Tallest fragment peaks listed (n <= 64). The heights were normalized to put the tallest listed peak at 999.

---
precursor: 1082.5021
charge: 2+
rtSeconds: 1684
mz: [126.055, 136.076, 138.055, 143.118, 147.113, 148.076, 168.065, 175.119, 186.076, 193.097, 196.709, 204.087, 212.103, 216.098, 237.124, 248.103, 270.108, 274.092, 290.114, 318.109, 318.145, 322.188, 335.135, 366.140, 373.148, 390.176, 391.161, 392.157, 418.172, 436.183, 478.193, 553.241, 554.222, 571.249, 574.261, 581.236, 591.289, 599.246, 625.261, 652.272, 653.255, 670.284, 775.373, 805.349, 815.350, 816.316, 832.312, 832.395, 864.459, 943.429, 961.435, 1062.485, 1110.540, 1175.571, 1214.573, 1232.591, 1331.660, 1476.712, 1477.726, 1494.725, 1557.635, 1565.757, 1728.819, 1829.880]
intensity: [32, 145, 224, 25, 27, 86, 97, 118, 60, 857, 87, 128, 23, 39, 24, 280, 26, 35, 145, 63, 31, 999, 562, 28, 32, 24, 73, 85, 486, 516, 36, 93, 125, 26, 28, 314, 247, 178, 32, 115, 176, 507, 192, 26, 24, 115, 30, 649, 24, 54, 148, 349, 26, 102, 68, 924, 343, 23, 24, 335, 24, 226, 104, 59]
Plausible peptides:
1. (cam)-YNTYAYVGLTEGPSPGDFR, probability 0.55
Measured neutral mass: 2162.990 Da
Ions assigned: 322.188 (y2), 1232.591 (y12), 193.097 (a1), 832.395 (y8), 335.135 (b2), 436.183 (b3), 670.284 (b5), 418.172 (b3-H2O), 1062.485 (y10), 1331.660 (y13), 1494.725 (y14), 581.236 (b4-H2O), 591.289 (y5), 1565.757 (y15), 775.373 (y7), 599.246 (b4), 653.255 (b5-NH3), 961.435 (y9), 136.076 (imm Y), 175.119 (y1), 652.272 (b5-H2O), 816.316 (b6-NH3), 1728.819 (y16), 1175.571 (y11), 1214.573 (y12-H2O), 318.109 (b2-NH3), 1829.880 (y17), 943.429 (y9-H2O), 216.098 (NT internal), 574.261 (y5-NH3), 270.108 (PGD internal), 571.249 (a4), 1477.726 (y14-H2O iso1), 1476.712 (y14-H2O)

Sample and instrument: The biological material was derived from Homo sapiens. Sample conditions: material: sputum. Digest: trypsin. The instrument was Q Exactive HF.